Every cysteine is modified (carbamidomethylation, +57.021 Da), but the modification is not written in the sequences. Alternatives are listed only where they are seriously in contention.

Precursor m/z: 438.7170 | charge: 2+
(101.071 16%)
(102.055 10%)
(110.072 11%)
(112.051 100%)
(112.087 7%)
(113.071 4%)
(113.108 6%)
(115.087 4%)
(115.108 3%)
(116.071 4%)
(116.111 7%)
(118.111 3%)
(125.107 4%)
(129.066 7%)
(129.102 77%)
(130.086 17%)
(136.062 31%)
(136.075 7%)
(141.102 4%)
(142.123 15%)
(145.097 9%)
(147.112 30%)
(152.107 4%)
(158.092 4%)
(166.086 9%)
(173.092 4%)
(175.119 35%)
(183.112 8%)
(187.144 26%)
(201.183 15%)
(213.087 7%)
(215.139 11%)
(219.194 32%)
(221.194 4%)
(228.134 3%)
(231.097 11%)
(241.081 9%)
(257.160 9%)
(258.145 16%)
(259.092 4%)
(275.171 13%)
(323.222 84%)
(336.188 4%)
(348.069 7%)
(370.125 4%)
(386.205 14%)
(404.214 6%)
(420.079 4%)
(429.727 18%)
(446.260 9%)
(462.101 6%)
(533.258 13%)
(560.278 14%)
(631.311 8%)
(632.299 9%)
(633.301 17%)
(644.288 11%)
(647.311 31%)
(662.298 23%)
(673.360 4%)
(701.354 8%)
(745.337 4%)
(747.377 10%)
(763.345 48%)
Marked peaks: 147.112 is y1, 275.171 is y2, 404.214 is y3, 533.258 is y4, 662.298 is y5, 763.345 is y6, 215.139 is b2, 129.102 is y1-H2O, 130.086 is y1-NH3, 257.160 is y2-H2O, 258.145 is y2-NH3, 386.205 is y3-H2O, 644.288 is y5-H2O, 745.337 is y6-H2O, 187.144 is a2, 101.071 is imm(Q), 102.055 is imm(E)
Leading candidate: LTEEEQK [very high, 99%]
Modifications: none
Molecular formula: C36H61N9O16
Share of listed intensity explained: 36%
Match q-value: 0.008
Protein match: Acyl-CoA dehydrogenase family protein (PV946_17725, A0AAP3YI95)
Protein's organism: Bacillus amyloliquefaciens
Precursor neutral mass: 875.419 Da

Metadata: The biological material was derived from Bacillus amyloliquefaciens. Shotgun proteomic profiling of the secreted proteins of the biocontrol strain Bacillus amyloliquefaciens Ba168 to identify antimicrobial proteins active against apple blue mold (Penicillium expansum). A single culture supernatant protein sample was analysed; no comparative groups. Conditions of this sample: strain: Ba168 (CGMCC 6462); material: culture supernatant proteins; medium: inorganic nitrogen medium (glucose, ammonium sulfate); time: 72 h; extract: ammonium sulfate precipitate, tryptic digest. The protease used was trypsin. The data come from Q Exactive.